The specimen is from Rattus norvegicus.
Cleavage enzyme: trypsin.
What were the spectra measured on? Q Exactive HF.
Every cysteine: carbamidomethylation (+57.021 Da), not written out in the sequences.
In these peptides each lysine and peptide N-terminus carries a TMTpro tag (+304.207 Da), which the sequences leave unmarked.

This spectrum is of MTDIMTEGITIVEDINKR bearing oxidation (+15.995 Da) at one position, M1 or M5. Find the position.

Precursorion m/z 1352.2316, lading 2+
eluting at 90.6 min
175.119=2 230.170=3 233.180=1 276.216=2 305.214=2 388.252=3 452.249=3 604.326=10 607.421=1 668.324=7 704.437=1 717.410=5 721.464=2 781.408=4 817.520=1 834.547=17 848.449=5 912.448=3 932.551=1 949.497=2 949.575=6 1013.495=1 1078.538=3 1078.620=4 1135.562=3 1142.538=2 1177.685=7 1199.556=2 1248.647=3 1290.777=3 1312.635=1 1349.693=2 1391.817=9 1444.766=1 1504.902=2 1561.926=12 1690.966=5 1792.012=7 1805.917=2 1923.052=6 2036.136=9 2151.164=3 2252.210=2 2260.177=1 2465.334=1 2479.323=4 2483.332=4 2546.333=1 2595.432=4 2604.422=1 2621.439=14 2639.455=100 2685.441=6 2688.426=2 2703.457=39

Compatible with b3 at 668.324, y14 at 1923.052 and y15 at 2036.136: M1. Not compatible: M5. Modified at M1: M[+15.9949]TDIMTEGITIVEDINKR.

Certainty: firm
Ions assigned: 175.119 (y1 +R), 607.421 (y2 +K), 721.464 (y3 +N), 834.547 (y4 +I), 949.575 (y5 +D), 1078.620 (y6 +E), 1177.685 (y7 +V), 1290.777 (y8 +I), 1391.817 (y9 +T), 1504.902 (y10 +I), 1561.926 (y11 +G), 1690.966 (y12 +E), 1792.012 (y13 +T), 1923.052 (y14 +M), 2036.136 (y15 +I), 2151.164 (y16 +D), 2252.210 (y17 +T), 452.249 (b1 +M[+15.9949]), 668.324 (b3 +TD), 781.408 (b4 +I), 912.448 (b5 +M), 1013.495 (b6 +T), 1142.538 (b7 +E), 1199.556 (b8 +G), 1312.635 (b9 +I), 704.437 (y3-NH3), 817.520 (y4-NH3), 932.551 (y5-NH3), 604.326 (b3-CH4SO), 717.410 (b4-CH4SO), 848.449 (b5-CH4SO), 949.497 (b6-CH4SO), 1078.538 (b7-CH4SO), 1135.562 (b8-CH4SO), 1248.647 (b9-CH4SO), 1349.693 (b10-CH4SO), 1805.917 (b14-CH4SO), 2465.334 (b17-CH4SO), 2703.457 (p), 305.214 (cleaved tag)